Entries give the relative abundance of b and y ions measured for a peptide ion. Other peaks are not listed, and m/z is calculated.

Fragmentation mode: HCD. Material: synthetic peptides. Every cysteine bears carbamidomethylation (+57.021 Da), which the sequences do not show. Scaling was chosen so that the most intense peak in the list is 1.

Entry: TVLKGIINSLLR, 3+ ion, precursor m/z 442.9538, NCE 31
1. 175.119; 0.27 y1
2. 201.123; 0.43 b2
3. 288.203; 0.41 y2
4. 314.207; 0.05 b3
5. 401.287; 0.28 y3
6. 442.302; 0.03 b4
7. 488.319; 0.68 y4
8. 499.324; 0.24 b5
9. 507.327; 0.38 y9^2+
10. 520.329; 0.01 b10^2+
11. 563.869; 0.14 y10^2+
12. 602.362; 1.00 y5
13. 612.408; 0.40 b6
14. 715.446; 0.37 y6
15. 725.492; 0.06 b7
16. 828.530; 0.09 y7
17. 839.535; 0.03 b8
18. 885.552; 0.97 y8
19. 1013.647; 0.04 y9

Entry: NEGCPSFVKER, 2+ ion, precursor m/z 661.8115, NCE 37
1. 175.119; 0.17 y1
2. 244.093; 0.42 b2
3. 301.114; 0.16 b3
4. 304.162; 0.06 y2
5. 339.700; 0.01 y5^2+
6. 383.216; 0.02 y6^2+
7. 431.743; 0.14 y7^2+
8. 432.257; 0.13 y3
9. 461.145; 0.02 b4
10. 511.758; 0.02 y8^2+
11. 531.325; 0.08 y4
12. 540.269; 0.01 y9^2+
13. 604.790; 0.01 y10^2+
14. 678.393; 0.09 y5
15. 765.425; 0.13 y6
16. 862.478; 1.00 y7
17. 1022.509; 0.08 y8
18. 1079.530; 0.27 y9
19. 1208.573; 0.01 y10

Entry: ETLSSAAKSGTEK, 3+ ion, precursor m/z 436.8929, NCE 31
1. 147.113; 0.10 y1
2. 231.098; 0.03 b2
3. 276.155; 0.02 y2
4. 325.179; 0.03 y6^2+
5. 360.698; 0.07 y7^2+
6. 377.203; 0.01 y3
7. 396.217; 0.18 y8^2+
8. 434.225; 0.04 y4
9. 439.733; 0.39 y9^2+
10. 483.249; 1.00 y10^2+
11. 521.257; 0.21 y5
12. 539.791; 0.22 y11^2+
13. 590.314; 0.02 y12^2+
14. 649.352; 0.13 y6
15. 720.389; 0.15 y7
16. 791.426; 0.11 y8
17. 878.458; 0.07 y9
18. 932.468; 0.01 b10
19. 965.490; 0.06 y10